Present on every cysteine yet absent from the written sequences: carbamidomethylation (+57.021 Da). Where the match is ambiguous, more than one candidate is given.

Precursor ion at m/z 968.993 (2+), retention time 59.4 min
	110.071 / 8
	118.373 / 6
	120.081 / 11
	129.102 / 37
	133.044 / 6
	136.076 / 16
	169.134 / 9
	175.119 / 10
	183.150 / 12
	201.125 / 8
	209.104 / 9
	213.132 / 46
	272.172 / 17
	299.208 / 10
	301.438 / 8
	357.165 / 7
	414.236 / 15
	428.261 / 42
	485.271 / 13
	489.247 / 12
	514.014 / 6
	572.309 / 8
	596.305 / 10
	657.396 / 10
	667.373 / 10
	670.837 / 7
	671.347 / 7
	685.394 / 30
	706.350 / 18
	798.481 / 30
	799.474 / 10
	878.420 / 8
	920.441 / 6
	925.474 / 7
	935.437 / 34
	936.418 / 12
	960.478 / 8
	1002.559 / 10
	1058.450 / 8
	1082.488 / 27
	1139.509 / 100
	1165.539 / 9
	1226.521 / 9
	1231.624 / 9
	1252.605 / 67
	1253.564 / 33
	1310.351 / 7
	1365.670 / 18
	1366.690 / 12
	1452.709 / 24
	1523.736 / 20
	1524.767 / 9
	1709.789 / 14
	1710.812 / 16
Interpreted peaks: y1 = 175.119, y2 = 272.172, y4 = 428.261, y6 = 706.350, y9 = 935.437, y10 = 1082.488, y11 = 1139.509, y12 = 1252.605, y13 = 1365.670, y14 = 1452.709, y15 = 1523.736, y17 = 1709.789, b3 = 299.208, b4 = 414.236, b5 = 485.271, b6 = 572.309, b7 = 685.394, b8 = 798.481, b10 = 1002.559, b13 = 1231.624, b7-H2O = 667.373, a7 = 657.396, p-NH3^2+ = 960.478, int SI = 201.125, Imm-F = 120.081, Imm-Y = 136.076
Plausible peptides:
1. KVADASIIGFGGDYDGVPR (high, 99%)
Formula: C86H133N23O28 | Cleavages seen: 13 of 18 | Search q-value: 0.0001

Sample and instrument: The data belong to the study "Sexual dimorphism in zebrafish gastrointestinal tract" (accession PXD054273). This sample is of Danio rerio origin. Sample conditions: material: gastrointestinal tract. Proteolytic enzyme: trypsin. MS2 spectra: HCD, acquired on Q Exactive HF.